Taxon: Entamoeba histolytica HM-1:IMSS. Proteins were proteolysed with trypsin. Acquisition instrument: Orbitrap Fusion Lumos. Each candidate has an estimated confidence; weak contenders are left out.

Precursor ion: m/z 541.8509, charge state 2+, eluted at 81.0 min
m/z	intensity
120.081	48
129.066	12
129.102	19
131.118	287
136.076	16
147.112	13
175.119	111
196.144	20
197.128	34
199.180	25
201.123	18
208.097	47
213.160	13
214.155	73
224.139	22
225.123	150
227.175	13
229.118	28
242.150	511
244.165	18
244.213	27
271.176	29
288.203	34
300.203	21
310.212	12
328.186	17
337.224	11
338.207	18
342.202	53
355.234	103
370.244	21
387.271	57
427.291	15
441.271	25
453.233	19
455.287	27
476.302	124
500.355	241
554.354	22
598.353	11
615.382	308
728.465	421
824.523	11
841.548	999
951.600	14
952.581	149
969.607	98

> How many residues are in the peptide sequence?
It contains 9 residues.

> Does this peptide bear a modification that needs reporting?
No.

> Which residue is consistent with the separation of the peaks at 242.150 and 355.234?
It works out to 113.084, which fits leucine or isoleucine (L/I) (residue mass 113.084).

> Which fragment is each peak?
y1 175.119, y2 288.203, y3 387.271, y4 500.355, y5 615.382, y6 728.465, y7 841.548, y8 969.607, b2 242.150, b3 355.234, y2-NH3 271.176, y3-NH3 370.244, y5-NH3 598.353, y7-NH3 824.523, y8-H2O 951.600, y8-NH3 952.581, y8-H2O++ 476.302, b2-H2O 224.139, b2-NH3 225.123, b3-H2O 337.224, b3-NH3 338.207, a2 214.155, internal LI-CO 199.180, internal ID-CO 201.123, internal IV 213.160, internal LI 227.175, internal ID 229.118, internal DIV 328.186, internal LID 342.202, internal IDIV 441.271, internal LIDI 455.287

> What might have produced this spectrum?
IQLIDIVLR, very strong, 99%

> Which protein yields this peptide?
Sec1 family protein (EHI_160900, A0A8U0WPJ0), residues 402 to 410 (not unique: other genes encoding it, 1).